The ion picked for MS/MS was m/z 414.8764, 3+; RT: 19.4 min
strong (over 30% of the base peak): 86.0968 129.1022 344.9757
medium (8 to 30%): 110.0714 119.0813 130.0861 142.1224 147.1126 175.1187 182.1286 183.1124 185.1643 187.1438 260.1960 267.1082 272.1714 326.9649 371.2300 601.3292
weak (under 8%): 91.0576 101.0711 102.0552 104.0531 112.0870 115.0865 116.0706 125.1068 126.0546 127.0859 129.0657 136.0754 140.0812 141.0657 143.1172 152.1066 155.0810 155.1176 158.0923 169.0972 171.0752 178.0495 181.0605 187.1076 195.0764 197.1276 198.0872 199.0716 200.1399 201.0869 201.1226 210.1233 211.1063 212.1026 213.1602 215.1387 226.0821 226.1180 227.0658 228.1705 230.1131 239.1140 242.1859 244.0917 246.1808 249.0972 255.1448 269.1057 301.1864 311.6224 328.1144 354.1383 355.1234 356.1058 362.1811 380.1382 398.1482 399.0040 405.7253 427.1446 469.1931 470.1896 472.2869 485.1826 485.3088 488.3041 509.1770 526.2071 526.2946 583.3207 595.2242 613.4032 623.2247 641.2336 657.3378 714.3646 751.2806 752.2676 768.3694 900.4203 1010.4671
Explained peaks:
147.1126,y1
260.1960,y2
526.2946,y4
657.3378,y5
900.4203,y7
215.1387,b2
129.1022,y1-H2O
130.0861,y1-NH3
242.1859,y2-H2O
371.2300,y3-H2O
768.3694,y6-NH3
1010.4671,y8-H2O
197.1276,b2-H2O
187.1438,a2
380.1382,internal MHE-H2O
398.1482,internal MHE
526.2071,internal QMHE
86.0968,immonium L/I
101.0711,immonium Q
102.0552,immonium E
104.0531,immonium M
110.0714,immonium H
Top hit: ITQDQMHELK
Probability correct: 0.99
Competing matches: n/a
Molecular formula: C52H87N15O18S
Matched intensity: 41%
Bonds covered: 6 of 9
Protein match: Uncharacterized protein (BG04_3405, A0A0B6AJ03)
Taxon: Priestia megaterium

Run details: This one is from Priestia megaterium NBRC 15308 = ATCC 14581. Experimental condition: strain: NBRC 15308 (ATCC 14581). The sample was digested using trypsin. The instrument used was Q Exactive.